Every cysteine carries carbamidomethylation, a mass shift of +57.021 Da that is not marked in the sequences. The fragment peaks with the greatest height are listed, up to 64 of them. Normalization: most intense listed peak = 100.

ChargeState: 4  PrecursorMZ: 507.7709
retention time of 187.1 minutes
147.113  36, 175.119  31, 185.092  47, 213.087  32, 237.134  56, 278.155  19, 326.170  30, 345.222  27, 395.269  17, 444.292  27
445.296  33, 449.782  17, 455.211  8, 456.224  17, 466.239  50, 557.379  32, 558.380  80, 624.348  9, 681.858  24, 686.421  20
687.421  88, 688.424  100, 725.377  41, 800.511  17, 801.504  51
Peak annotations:
y1	147.113
y2	278.155
y10(2+)	624.348
y11(2+)	681.858
y12(2+)	725.377
b2	237.134
b4	466.239
Call: VHTQLSDEMIRDIVLMK [probable]
Modifications: none; Chemical formula: C87H150N24O27S2; Calculated monoisotopic mass: 2027.0544 Da; Share of listed intensity explained: 26%; Backbone bonds with an ion: 7 of 16; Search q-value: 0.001; Protein: Intermembrane phospholipid transport system ATP-binding protein MlaF (mlaF, Q88P94); Residues: 112-128; Neutral mass: 2027.054 Da

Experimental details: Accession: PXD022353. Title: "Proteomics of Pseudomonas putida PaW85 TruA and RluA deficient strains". The origin of the sample is Pseudomonas putida KT2440. Conditions of this sample: strain: PaW85 (KT2440 isogenic); material: whole cells; genotype: wild type; medium: M9 glucose + casamino acids; time: mid-log phase. Proteolysis: trypsin. Instrument of acquisition: LTQ Orbitrap XL.